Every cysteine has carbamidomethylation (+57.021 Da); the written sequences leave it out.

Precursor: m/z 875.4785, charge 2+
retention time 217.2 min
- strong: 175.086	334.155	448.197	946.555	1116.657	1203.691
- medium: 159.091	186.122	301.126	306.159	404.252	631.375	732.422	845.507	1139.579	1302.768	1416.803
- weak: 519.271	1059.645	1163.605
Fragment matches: 1203.691 -> y13; 334.155 -> b2; 448.197 -> b3; 946.555 -> y10; 1116.657 -> y12; 306.159 -> a2; 1416.803 -> y15; 732.422 -> y8; 1302.768 -> y14; 845.507 -> y9; 631.375 -> y7; 301.126 -> int WN; 159.091 -> imm(W); 404.252 -> y4; 1059.645 -> y11
Proposed sequence: FWNVSGITLTGGLSGIK - firm, 99%
Chemical formula: C81H128N20O23; Intensity explained: 90%; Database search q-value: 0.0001; Source protein: Paraquat-inducible protein B (PP_0599, Q88Q96); Position in protein: 457-473; Protein's organism: Pseudomonas putida; Precursor neutral mass: 1748.942 Da; Residues the ladder does not order: F1-W2, G11-L13, S14-K17

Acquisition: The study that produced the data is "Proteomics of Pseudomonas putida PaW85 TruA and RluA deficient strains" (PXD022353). The sample was obtained from Pseudomonas putida KT2440. The sample was digested using trypsin. The measurements were made on LTQ Orbitrap XL.